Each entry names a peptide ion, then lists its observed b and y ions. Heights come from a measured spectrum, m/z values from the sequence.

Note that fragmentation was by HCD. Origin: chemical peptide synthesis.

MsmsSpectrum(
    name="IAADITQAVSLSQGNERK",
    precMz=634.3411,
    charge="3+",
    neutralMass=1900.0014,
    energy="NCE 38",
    mz_array=[147.113, 185.128, 256.166, 303.214, 371.193, 409.709, 432.257, 466.251, 509.767, 546.299, 559.302, 594.820, 603.321, 658.849, 709.373, 713.383, 731.379, 818.411, 894.466, 931.496, 1018.528, 1117.596, 1170.636, 1188.633, 1316.692, 1417.739],
    intensity_array=[4, 63, 6, 14, 22, 4, 2, 4, 6, 2, 5, 4, 24, 2, 9, 4, 16, 55, 2, 24, 100, 49, 4, 49, 18, 10],
    ion=["y1", "b2", "b3", "y2", "b4", "y7++", "y3", "y8++", "y9++", "y4", "y10++", "y11++", "y5", "y12++", "y13++", "b7", "y6", "y7", "y17++", "y8", "y9", "y10", "b12", "y11", "y12", "y13"]
)

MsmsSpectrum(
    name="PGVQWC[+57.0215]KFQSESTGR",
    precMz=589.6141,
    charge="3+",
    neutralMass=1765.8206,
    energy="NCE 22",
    mz_array=[155.081, 175.119, 232.140, 254.150, 333.188, 382.208, 382.680, 420.220, 428.710, 456.215, 502.245, 520.262, 549.263, 566.274, 568.288, 600.277, 609.790, 636.295, 674.311, 693.317, 717.827, 728.318, 757.346, 764.353, 806.880, 835.391, 856.413, 911.422, 1003.482, 1039.517],
    intensity_array=[30, 2, 2, 34, 5, 47, 5, 28, 2, 13, 26, 18, 23, 41, 24, 56, 11, 88, 14, 100, 3, 18, 77, 27, 36, 62, 13, 18, 3, 3],
    ion=["b2", "y1", "y2", "b3", "y3", "b4", "y7++", "y4", "b7++", "y8++", "b8++", "y9++", "y5", "b9++", "b5", "y10++", "b10++", "y6", "b11++", "y11++", "b12++", "b6", "y12++", "y7", "y13++", "y14++", "b7", "y8", "b8", "y9"]
)

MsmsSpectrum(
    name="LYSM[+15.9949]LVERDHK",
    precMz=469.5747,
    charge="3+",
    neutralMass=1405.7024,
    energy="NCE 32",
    mz_array=[147.113, 277.155, 284.172, 522.269, 555.300, 565.785, 647.316, 684.342, 783.411, 896.495],
    intensity_array=[24, 16, 87, 9, 12, 94, 40, 35, 100, 63],
    ion=["y1", "b2", "y2", "y8++", "y4", "y9++", "y10++", "y5", "y6", "y7"]
)

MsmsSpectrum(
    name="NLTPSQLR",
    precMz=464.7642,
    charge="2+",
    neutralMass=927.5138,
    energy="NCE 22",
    mz_array=[228.134, 300.677, 329.182, 351.201, 503.294, 600.346, 701.394],
    intensity_array=[40, 8, 20, 11, 2, 100, 65],
    ion=["b2", "y5++", "b3", "y6++", "y4", "y5", "y6"]
)

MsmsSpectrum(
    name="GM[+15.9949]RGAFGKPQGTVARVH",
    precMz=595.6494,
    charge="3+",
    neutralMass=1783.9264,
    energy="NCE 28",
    mz_array=[156.077, 361.165, 411.208, 434.243, 459.734, 482.283, 482.770, 489.224, 523.764, 546.817, 552.274, 575.328, 581.352, 602.798, 636.292, 648.862, 682.399, 693.314, 712.891, 739.421, 815.436, 821.409, 867.480, 964.532],
    intensity_array=[15, 2, 4, 4, 6, 7, 100, 2, 4, 4, 4, 4, 7, 2, 9, 2, 7, 11, 6, 33, 4, 30, 9, 17],
    ion=["y1", "b3", "b8++", "y8++", "b9++", "y4", "y9++", "b5", "b10++", "y10++", "b11++", "y11++", "y5", "b12++", "b6", "y12++", "y6", "b7", "y14++", "y7", "b16++", "b8", "y8", "y9"]
)

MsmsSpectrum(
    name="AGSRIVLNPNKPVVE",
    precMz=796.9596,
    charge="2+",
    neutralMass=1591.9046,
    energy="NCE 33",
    mz_array=[148.060, 247.129, 346.197, 372.199, 406.243, 443.250, 454.769, 485.283, 511.791, 571.345, 575.838, 584.352, 624.365, 673.899, 697.436, 723.433, 782.441, 811.478, 896.484, 908.531, 1009.568, 1022.574, 1150.669],
    intensity_array=[4, 30, 3, 7, 2, 58, 3, 5, 3, 8, 6, 15, 24, 11, 29, 9, 9, 100, 3, 2, 1, 39, 92],
    ion=["y1", "y2", "y3", "b4", "b8++", "y4", "b9++", "b5", "b10++", "y5", "b11++", "b6", "b12++", "b13++", "b7", "b14++", "y7", "b8", "y8", "b9", "y9", "b10", "b11"]
)

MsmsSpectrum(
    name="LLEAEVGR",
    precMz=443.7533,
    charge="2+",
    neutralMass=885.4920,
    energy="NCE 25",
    mz_array=[175.119, 227.175, 232.140, 330.669, 331.209, 356.218, 387.211, 427.255, 460.251, 531.289, 660.331, 773.415],
    intensity_array=[1, 50, 8, 1, 9, 6, 7, 1, 11, 35, 100, 12],
    ion=["y1", "b2", "y2", "y6++", "y3", "b3", "y7++", "b4", "y4", "y5", "y6", "y7"]
)